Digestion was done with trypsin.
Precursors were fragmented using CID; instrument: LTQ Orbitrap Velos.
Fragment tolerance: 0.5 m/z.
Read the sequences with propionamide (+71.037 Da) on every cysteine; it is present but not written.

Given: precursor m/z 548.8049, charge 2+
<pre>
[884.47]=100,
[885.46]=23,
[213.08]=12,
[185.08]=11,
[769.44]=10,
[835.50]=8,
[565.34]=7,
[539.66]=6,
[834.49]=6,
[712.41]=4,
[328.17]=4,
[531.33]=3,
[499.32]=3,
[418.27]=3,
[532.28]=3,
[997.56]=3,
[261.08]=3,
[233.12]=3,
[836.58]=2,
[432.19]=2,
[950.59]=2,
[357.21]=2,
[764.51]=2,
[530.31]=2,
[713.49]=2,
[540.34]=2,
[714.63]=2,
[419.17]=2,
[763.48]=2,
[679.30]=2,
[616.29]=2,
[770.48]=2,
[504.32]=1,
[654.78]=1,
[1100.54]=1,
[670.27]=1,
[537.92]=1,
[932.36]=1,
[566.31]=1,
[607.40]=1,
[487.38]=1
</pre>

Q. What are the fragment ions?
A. 418.27 (y4) | 565.34 (y5) | 712.41 (y6) | 769.44 (y7) | 884.47 (y8) | 997.56 (y9) | 499.32 (y9^2) | 213.08 (b2) | 328.17 (b3) | 532.28 (b5) | 950.59 (b9) | 185.08 (a2) | 357.21 (a4) | 566.31 (y5 M+1) | 713.49 (y6 M+1) | 770.48 (y7 M+1) | 885.46 (y8 M+1)

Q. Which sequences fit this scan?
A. VIDGFFSLAK
Match probability: 0.99
Other candidates: none close